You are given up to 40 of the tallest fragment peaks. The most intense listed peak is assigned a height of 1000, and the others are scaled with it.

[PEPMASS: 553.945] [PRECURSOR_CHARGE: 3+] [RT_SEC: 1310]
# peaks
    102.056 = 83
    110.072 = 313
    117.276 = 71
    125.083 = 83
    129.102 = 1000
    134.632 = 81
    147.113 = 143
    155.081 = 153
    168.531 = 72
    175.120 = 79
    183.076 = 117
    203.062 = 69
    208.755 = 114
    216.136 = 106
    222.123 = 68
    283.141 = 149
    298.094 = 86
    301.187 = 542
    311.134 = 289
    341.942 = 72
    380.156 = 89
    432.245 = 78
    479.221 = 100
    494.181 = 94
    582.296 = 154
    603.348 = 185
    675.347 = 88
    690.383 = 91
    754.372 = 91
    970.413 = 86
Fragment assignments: y(1) +K 147.113; y(3) +PG 301.187; y(6) +SSK 603.348; y(7) +S 690.383; y(11)²⁺ 582.296; y(13)²⁺ +SV 675.347; b(2) +[-17.0265]-QA 183.076; b(4) +GA 311.134; b(8) 754.372; y(1)-H2O 129.102; b(5)-H2O 380.156; b(6)-H2O 479.221; a(2) 155.081; a(4) 283.141; internal SK 216.136; E immonium 102.056
Sequence: [-17.0265]-QAGASVKEESSSSKPGK [99%]
Chemical formula: C68H114N20O28
Theoretical neutral mass: 1658.8111 Da
Explained intensity: 71%
Bonds covered: 8 of 16
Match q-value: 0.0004
Residues the ladder does not order: Q1-A2, G3-A4, S5-V6, K7-E8, E9-S10, S12-K14, P15-G16

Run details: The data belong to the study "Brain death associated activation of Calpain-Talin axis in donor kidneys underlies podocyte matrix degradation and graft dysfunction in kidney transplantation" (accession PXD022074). Material from Homo sapiens was analysed. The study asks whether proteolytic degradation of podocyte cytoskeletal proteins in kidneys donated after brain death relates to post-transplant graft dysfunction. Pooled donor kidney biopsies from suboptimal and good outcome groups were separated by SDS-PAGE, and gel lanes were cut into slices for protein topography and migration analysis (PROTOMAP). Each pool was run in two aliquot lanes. Sample details: run type: fraction series; material: kidney cortex biopsy, pooled; fraction: gel slice 05. The sample was digested using trypsin. Note that the instrument was Q Exactive HF.